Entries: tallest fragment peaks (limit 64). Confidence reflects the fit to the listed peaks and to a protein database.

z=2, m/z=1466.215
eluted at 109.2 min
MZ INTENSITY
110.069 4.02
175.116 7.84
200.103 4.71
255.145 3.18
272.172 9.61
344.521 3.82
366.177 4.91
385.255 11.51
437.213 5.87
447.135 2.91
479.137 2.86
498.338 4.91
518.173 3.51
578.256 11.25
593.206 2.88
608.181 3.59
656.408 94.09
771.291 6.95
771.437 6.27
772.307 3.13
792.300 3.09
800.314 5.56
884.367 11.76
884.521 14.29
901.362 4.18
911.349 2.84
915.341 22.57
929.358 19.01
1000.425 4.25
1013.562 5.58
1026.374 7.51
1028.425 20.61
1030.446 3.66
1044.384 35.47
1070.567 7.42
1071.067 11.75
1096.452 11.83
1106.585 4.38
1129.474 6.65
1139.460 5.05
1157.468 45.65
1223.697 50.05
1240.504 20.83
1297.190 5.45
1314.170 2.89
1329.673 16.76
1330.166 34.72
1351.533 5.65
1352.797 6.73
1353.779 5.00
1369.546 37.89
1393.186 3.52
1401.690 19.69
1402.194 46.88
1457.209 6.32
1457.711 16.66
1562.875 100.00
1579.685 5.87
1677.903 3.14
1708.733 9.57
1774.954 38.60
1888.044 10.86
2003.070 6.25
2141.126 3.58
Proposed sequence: AQC[Glutathione]LAHDLPDPLEPLEIDGTLLPR, highly likely
Modifications: glutathionylation on C3; Formula: C126H203N33O43S2; Intensity explained: 69%; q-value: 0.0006; Precursor neutral mass: 2930.415 Da
What each peak is: y1 at 175.116, y2 at 272.172, y3 at 385.255, y4 at 498.338, y6 at 656.408, y7 at 771.437, y8 at 884.521, y9 at 1013.562, y11 at 1223.697, y14 at 1562.875, y15 at 1677.903, y16 at 1774.954, y17 at 1888.044, y18 at 2003.070, y19²⁺ at 1070.567, b2 at 200.103, b3 at 608.181, b5 at 792.300, b6 at 929.358, b7 at 1044.384, b8 at 1157.468, b10 at 1369.546, b12 at 1579.685, b13 at 1708.733, y2-NH3 at 255.145, b6-H2O at 911.349, b7-H2O at 1026.374, b8-H2O at 1139.460, b10-H2O at 1351.533, a6 at 901.362, a8 at 1129.474, parent-H2O²⁺ at 1457.209, parent-NH3²⁺ at 1457.711, internal-HDL at 366.177, internal-LAHD at 437.213, internal-C[Glutathione]LA at 593.206, H immonium at 110.069, y19²⁺+i at 1071.067

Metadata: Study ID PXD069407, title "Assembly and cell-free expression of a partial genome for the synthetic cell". A multicistronic plasmid carrying several genes relevant to a synthetic cell, forming a partial minimal genome, was expressed in the recombinant PURE cell-free system. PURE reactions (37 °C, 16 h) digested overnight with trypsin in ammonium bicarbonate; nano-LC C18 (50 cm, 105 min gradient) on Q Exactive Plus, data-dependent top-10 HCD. Recorded for this sample: material: cell-free expression reaction (PURE system); time: 16 h at 37 °C; extract: tryptic digest. Peptides were generated by digestion with trypsin.